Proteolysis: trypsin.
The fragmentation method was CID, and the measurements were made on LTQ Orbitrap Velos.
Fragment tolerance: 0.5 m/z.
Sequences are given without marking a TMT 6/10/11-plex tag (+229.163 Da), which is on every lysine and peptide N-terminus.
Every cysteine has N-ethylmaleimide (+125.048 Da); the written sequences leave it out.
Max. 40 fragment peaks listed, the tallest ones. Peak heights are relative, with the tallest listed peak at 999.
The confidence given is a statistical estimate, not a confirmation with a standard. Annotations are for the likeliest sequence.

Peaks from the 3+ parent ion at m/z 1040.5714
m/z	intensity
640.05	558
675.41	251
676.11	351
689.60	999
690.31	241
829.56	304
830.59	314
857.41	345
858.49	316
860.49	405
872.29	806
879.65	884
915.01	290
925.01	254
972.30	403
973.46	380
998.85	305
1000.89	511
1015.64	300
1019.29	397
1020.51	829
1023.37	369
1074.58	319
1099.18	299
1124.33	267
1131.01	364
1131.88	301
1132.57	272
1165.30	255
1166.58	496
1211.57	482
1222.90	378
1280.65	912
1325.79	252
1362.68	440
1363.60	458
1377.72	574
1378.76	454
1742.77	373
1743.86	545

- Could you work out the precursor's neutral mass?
  Using (m/z − 1.00728) × 3, the mass is 3118.692 Da.

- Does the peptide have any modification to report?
  No, none to report.

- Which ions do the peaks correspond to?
  689.60 (b12++) | 1280.65 (b24++) | 879.65 (b16++) | 872.29 (y17++) | 1377.72 (b12) | 640.05 (b11++) | 1000.89 (b19++) | 1166.58 (b22++) | 1363.60 (y13 13C) | 1378.76 (b12 13C) | 1362.68 (y13) | 860.49 (y8) | 972.30 (b18++) | 973.46 (y9) | 1222.90 (b23++) | 1742.77 (y17) | 1131.01 (b21++) | 857.41 (b6) | 998.85 (y20++) | 915.01 (b17++) | 1132.57 (y23++)

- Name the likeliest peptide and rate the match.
  DRGEAVPLGPGVPALVANGFLALDASNNR
Match confidence: 99%

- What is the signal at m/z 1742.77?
  The ion at m/z 1742.77 is y17, corresponding to the last 17 residues (PALVANGFLALDASNNR), charge 1+.